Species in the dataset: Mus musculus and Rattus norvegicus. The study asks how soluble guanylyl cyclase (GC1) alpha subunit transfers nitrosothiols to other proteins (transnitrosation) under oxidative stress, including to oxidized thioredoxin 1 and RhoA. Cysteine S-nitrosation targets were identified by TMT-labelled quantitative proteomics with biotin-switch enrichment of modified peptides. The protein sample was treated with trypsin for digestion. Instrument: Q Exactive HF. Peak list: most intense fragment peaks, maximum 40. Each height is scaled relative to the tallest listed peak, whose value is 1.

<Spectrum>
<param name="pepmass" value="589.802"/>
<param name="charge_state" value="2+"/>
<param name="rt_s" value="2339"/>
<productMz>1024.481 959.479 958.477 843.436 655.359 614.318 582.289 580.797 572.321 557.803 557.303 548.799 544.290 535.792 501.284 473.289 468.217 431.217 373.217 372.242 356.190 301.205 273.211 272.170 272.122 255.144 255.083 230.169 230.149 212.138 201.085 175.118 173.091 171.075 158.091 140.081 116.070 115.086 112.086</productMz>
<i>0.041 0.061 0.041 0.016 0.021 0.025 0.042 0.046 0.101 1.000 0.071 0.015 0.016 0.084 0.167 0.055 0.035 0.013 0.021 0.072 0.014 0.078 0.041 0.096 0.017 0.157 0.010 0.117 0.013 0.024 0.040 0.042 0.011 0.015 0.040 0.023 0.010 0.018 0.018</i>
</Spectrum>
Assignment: (+229.16)-AAEAM(+15.99)STPR
Estimated confidence: confident
Modified residues: a TMT 6/10/11-plex tag on the N-terminus and oxidation on M5
Molecular formula: C45[13C]4H84N13[15N]O17S
Backbone bonds with an ion: 7 of 8
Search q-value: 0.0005
Taxon: Rattus norvegicus
Measured neutral mass: 1177.589 Da
Order not fixed by the main ion series: M5-S6
Ions assigned:
Imm-R-NH3 112.086
y(1)-NH3 158.091
y(1) 175.118
tag ion 230.169
y(2)-NH3 255.144
int. AEA 272.122
y(2) 272.170
a(1) 273.211
b(1) 301.205
y(3)-NH3 356.190
b(2) 372.242
y(3) 373.217
a(3) 473.289
b(3) 501.284
prec-CH4SO 2+ 557.803
b(4) 572.321
prec-H2O 2+ 580.797
y(6)-CH4SO 614.318
b(5)-CH4SO 655.359
b(7)-CH4SO 843.436